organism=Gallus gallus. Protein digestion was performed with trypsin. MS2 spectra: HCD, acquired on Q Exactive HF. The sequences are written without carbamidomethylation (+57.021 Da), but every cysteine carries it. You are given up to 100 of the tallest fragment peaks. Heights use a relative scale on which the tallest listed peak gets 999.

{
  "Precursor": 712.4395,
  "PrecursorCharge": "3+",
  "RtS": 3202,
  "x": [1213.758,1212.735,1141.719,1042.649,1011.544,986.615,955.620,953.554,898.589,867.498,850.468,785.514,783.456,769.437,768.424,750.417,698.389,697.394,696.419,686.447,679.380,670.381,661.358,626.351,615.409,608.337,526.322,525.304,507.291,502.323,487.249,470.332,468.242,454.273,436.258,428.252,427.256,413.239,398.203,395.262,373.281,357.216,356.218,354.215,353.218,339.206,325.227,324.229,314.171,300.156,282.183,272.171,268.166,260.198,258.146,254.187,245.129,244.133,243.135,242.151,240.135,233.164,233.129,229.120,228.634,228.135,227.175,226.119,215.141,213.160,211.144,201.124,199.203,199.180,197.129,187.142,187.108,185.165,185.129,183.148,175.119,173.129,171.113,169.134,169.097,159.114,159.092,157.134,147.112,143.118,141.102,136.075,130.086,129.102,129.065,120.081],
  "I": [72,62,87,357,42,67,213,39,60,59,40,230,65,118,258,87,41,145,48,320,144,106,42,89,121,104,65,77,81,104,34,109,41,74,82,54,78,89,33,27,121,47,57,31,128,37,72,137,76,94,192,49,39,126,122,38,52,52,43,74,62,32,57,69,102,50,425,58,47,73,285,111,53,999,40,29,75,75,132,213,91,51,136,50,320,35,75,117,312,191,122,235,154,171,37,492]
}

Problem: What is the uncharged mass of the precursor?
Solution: That works out to 2134.297 Da: (m/z − 1.00728) × 3.

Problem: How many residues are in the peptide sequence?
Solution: 22 residues long.

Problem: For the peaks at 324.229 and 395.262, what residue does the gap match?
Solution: Between the peaks lies a gap of 71.033, matching alanine (A), for which the residue mass is 71.037.

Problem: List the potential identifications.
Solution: IIPAIATATAAVSGLVALELIK (prob. 99%)

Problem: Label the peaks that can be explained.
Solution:
mz,ion
147.112,y1
260.198,y2
373.281,y3
187.142,y3++
502.323,y4
615.409,y5
686.447,y6
785.514,y7
898.589,y8
955.620,y9
1042.649,y10
1141.719,y11
227.175,b2
324.229,b3
395.262,b4
129.102,y1-H2O
130.086,y1-NH3
199.180,a2
240.135,internal-AVS-H2O
242.151,internal-AAV
258.146,internal-AVS
282.183,internal-IPA
314.171,internal-ALE
353.218,internal-PAIA
356.218,internal-LEL
413.239,internal-VALE
427.256,internal-ALEL
525.304,internal-PAIATA